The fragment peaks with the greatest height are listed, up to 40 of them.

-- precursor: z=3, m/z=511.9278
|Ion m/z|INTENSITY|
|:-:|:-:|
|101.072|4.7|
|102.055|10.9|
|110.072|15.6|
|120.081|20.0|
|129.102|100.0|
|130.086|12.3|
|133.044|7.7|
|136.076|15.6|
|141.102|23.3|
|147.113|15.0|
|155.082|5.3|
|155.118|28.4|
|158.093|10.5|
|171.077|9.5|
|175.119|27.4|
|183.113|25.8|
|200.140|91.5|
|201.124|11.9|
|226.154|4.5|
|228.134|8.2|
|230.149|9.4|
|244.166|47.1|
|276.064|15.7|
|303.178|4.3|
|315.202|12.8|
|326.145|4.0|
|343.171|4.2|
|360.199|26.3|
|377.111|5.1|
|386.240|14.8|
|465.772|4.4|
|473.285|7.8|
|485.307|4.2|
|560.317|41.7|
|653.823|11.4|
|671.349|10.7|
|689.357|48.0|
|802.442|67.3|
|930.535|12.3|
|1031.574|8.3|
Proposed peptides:
  NIC[Carbamidomethyl]DTKLESIGQR (0.99)
Modifications: carbamidomethylation on C3
Chemical formula: C62H108N20O23S
Theoretical neutral mass: 1532.7617 Da
Precursor error: -0.1 ppm
Protein's organism: Homo sapiens
Observed mass: 1532.762 Da
Order not shown by the fragments: N1-I2, C3-D4
Annotation:
y(1) +R	175.119
y(2) +Q	303.178
y(3) +G	360.199
y(4) +I	473.285
y(5) +S	560.317
y(6) +E	689.357
y(7) +L	802.442
y(8) +K	930.535
y(8)(2+)	465.772
y(9) +T	1031.574
y(11)(2+) +C[Carbamidomethyl]D	653.823
b(2) +NI	228.134
y(1)-NH3	158.093
y(3)-NH3	343.171
y(6)-H2O	671.349
a(2)	200.140
int. SI-H2O	183.113
int. SI	201.124
int. TK	230.149
int. C[Carbamidomethyl]D	276.064
int. C[Carbamidomethyl]DT	377.111
Imm-Q	101.072
Imm-E	102.055
Imm-C(cam)	133.044

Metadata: Sample: Homo sapiens. Sample details: material: peripheral blood mononuclear cells; treatment: inflammatory stimulation; extract: cytoplasmic protein fraction; method: Q Exactive, shotgun LC-MS/MS. Protease: trypsin. Precursors were fragmented using HCD.